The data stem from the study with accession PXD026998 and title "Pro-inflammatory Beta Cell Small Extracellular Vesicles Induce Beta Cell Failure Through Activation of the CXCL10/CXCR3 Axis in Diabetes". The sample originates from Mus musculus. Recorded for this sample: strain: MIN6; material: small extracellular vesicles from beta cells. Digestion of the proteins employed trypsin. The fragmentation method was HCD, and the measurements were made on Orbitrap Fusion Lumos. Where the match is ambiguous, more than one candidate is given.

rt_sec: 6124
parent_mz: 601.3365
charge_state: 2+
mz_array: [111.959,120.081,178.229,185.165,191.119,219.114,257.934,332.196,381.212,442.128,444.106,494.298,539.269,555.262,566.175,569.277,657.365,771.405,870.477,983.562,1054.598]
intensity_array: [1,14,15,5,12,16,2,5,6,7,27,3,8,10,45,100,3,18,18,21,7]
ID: FALVNYISFK
Conf.: 99%
Modified residues: none | Backbone bonds with an ion: 7 of 9 | From protein: Alpha-1-antiproteinase (SERPINA1, P34955) | Taxon: Bos taurus | Measured neutral mass: 1200.658 Da | Specificity: one end was not made by the enzyme
Explained peaks: 381.212 (y3), 494.298 (y4), 657.365 (y5), 771.405 (y6), 870.477 (y7), 983.562 (y8), 1054.598 (y9), 219.114 (b2), 332.196 (b3), 191.119 (a2), 120.081 (Imm-F)